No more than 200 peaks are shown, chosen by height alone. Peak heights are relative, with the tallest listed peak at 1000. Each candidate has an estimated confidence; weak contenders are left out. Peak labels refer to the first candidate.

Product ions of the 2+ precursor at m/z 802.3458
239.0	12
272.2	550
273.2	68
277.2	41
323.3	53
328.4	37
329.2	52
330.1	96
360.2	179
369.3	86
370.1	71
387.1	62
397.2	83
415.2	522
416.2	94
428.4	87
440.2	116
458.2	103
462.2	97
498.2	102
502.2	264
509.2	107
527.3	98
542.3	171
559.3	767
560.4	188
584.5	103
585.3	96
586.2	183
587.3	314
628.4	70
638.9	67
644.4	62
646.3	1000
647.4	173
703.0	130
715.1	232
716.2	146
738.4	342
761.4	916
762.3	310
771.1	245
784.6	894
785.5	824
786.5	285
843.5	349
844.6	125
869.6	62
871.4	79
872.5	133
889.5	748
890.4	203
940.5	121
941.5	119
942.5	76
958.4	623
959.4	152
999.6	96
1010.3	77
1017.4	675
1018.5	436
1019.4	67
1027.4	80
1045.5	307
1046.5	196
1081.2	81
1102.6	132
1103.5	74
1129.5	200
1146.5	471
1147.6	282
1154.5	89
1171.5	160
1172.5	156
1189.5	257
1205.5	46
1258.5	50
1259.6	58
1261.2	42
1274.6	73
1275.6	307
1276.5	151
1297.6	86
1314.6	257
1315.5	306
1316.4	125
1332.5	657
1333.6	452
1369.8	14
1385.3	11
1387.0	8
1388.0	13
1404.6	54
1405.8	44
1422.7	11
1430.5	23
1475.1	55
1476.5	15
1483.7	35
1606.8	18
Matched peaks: 272.2 = y2, 415.2 = y3, 502.2 = y4, 559.3 = y5, 646.3 = y6, 761.4 = y7, 889.5 = y8, 1017.4 = y9, 509.2 = y9(2+), 1146.5 = y10, 1275.6 = y11, 1404.6 = y12, 703.0 = y12(2+), 738.4 = y13(2+), 329.2 = b4, 458.2 = b5, 587.3 = b6, 843.5 = b8, 958.4 = b9, 1045.5 = b10, 1102.6 = b11, 1189.5 = b12, 1332.5 = b13, 397.2 = y3-H2O, 542.3 = y5-NH3, 628.4 = y6-H2O, 871.4 = y8-H2O, 872.5 = y8-NH3, 1129.5 = y10-NH3, 1258.5 = y11-NH3, 440.2 = b5-H2O, 1027.4 = b10-H2O, 1171.5 = b12-H2O, 1314.6 = b13-H2O, 1315.5 = b13-NH3, 416.2 = y3 M+1, 560.4 = y5 M+1, 647.4 = y6 M+1, 762.3 = y7 M+1, 844.6 = b8 M+1, 890.4 = y8 M+1, 959.4 = b9 M+1, 1018.5 = y9 M+1, 1046.5 = b10 M+1, 1103.5 = b11 M+1, 1147.6 = y10 M+1, 1276.5 = y11 M+1, 1316.4 = b13-NH3 M+1, 1333.6 = b13 M+1, 1405.8 = y12 M+1
Candidate: GAAEEEQQDSGSE[+14.0157]PR
Probability correct: 0.90
PTMs: methylation on E13
Formula: C62H98N20O30
Monoisotopic mass: 1602.6758 Da
Mass error: +0.8 ppm
Matched intensity: 72%
Backbone bonds with an ion: 12 of 14
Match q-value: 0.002
Source protein: Probable ATP-dependent RNA helicase DDX41 (DDX41, Q9UJV9)
Location: 57-71
Species: Homo sapiens
Neutral mass: 1602.677 Da

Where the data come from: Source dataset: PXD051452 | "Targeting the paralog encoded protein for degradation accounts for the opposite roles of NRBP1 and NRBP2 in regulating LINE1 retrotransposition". organism=Homo sapiens. Conditions of this sample: strain: MCF-7; material: cells; extract: immunoprecipitate, in-gel trypsin digest. Peptides were produced with trypsin as the protease. Fragments were measured at unit resolution, so match them within 0.5 m/z.